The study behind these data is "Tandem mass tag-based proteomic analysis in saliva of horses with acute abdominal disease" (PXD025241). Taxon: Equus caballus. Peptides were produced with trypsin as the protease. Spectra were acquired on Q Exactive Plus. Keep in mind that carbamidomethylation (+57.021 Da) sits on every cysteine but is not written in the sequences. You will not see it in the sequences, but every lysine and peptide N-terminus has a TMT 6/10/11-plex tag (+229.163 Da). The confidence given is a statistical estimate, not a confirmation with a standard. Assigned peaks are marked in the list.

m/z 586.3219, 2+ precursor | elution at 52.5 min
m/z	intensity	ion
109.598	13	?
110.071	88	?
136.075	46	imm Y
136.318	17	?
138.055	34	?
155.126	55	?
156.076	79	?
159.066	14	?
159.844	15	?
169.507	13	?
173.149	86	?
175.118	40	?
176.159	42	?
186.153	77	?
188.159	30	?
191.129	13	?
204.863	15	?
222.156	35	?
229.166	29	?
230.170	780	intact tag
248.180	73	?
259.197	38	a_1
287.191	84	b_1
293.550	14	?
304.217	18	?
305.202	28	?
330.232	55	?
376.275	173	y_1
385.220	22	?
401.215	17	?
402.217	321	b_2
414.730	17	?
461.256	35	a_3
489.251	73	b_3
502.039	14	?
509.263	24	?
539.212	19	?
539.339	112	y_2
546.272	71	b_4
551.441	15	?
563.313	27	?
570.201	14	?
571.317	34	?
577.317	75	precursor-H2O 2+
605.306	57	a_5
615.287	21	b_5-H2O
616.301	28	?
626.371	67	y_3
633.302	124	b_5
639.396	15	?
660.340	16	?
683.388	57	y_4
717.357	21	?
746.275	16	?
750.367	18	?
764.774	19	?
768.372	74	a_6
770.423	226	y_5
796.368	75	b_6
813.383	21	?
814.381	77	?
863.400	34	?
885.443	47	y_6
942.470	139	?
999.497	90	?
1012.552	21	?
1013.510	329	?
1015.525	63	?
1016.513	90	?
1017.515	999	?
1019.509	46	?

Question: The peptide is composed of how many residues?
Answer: 7 amino acid residues.

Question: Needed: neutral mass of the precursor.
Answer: The calculation (m/z − 1.00728) × 2 returns 1170.629 Da.

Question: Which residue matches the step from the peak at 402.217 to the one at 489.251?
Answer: Observed difference: 87.034. Matching residue: serine (S). Residue mass: 87.032.

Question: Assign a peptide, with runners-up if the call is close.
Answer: {"GDSGSYK": "99%"}

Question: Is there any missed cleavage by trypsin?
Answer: Missed sites: 0.